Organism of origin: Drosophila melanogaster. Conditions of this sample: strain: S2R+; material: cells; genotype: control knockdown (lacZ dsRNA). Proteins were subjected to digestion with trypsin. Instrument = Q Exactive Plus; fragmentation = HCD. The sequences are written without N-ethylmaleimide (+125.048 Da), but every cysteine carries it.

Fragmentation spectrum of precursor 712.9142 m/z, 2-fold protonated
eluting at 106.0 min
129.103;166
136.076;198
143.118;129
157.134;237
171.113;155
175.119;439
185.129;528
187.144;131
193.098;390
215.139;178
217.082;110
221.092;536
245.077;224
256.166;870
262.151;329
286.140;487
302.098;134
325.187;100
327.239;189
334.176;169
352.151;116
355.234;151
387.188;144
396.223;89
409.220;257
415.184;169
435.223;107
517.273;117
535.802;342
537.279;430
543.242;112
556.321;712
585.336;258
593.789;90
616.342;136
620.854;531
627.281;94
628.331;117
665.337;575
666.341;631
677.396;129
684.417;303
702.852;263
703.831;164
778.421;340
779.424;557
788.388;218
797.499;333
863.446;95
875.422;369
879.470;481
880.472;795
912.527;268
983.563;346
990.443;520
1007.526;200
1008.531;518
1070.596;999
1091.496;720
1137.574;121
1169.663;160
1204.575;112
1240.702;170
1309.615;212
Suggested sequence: ALAVSADLKPNGIR (0.99)
Share of listed intensity explained: 38%
Observed mass: 1423.814 Da
Order taken from the database: P10-I13
What each peak is:
y10	1070.60
b3	256.17
y5	556.32
y12^2	620.85
b2	185.13
y1	175.12
y9	983.56
y10^2	535.80
y7	797.50
y6	684.42
y8	912.53
y11^2	585.34
a2	157.13
a4	327.24
y12	1240.70
y11	1169.66
b4	355.23
SADL internal	387.19
y13^2	677.40
b7	628.33
Likely co-fragmented peptide: LGDEQTLQQFSR (2+), giving b2 171.11, y2 262.15, b3 286.14, y3 409.22, b4 415.18, y4 537.28, b5 543.24, y5 665.34, y6 778.42, y7 879.47, y8 1007.53